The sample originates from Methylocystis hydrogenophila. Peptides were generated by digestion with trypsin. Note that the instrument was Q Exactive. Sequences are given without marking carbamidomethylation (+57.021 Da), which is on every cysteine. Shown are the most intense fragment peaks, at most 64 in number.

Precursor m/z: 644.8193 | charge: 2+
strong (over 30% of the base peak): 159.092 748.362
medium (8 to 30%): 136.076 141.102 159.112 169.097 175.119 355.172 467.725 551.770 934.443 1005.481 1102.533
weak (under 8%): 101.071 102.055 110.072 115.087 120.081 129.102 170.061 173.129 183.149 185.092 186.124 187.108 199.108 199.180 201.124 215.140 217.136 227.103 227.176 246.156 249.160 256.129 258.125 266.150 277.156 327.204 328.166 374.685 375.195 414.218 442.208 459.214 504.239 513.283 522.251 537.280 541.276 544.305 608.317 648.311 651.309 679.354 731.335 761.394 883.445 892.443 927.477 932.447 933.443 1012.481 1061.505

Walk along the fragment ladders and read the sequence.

Taking the precursor at m/z 644.8193 with its charge of 2+, we get a neutral mass of 1287.624 Da.

y ions read from the C-terminal end; the starting point is water plus a proton (19.018):
y1 175.119: +156.101 = R
y2 246.156: +71.037 = A
y3 375.195: +129.039 = E
y4 504.239: +129.044 = E
y5 651.309: +147.070 = F
y6 748.362: +97.053 = P
y7 934.443: +186.081 = W
y8 1005.481: +71.038 = A
y9 1102.533: +97.052 = P
From the final y ion to the full peptide (MH+): 186.10 = a gap that could be W, or S + V

b fragments, read from the N-terminus, starting with one proton (1.007):
b2 187.108: +186.101 = a gap that could be S + V
b ion 541.276: +354.168 = a gap, not read here

Reading, N- to C-terminus: [186.101]PAWPFEEAR (unresolved stretches are given as masses).

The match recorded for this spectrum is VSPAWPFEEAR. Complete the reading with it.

Gap 186.101 -> VS (186.100)
The whole peptide comes to 1287.625 Da, against 1287.624 measured.

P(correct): 0.99
Identified fragments: [(102.055, "E immonium"), (120.081, "F immonium"), (159.092, "W immonium"), (159.112, "a2"), (169.097, "b2-H2O"), (175.119, "y1"), (185.092, "int(SP)"), (187.108, "b2"), (246.156, "y2"), (256.129, "int(SPA)"), (258.125, "int(AW)"), (266.150, "b3-H2O"), (374.685, "y6++"), (375.195, "y3"), (442.208, "int(SPAW)"), (459.214, "y7-NH3++"), (467.725, "y7++"), (504.239, "y4"), (513.283, "a5"), (541.276, "b5"), (551.770, "y9++"), (651.309, "y5"), (731.335, "y6-NH3"), (748.362, "y6"), (934.443, "y7"), (1005.481, "y8"), (1102.533, "y9")]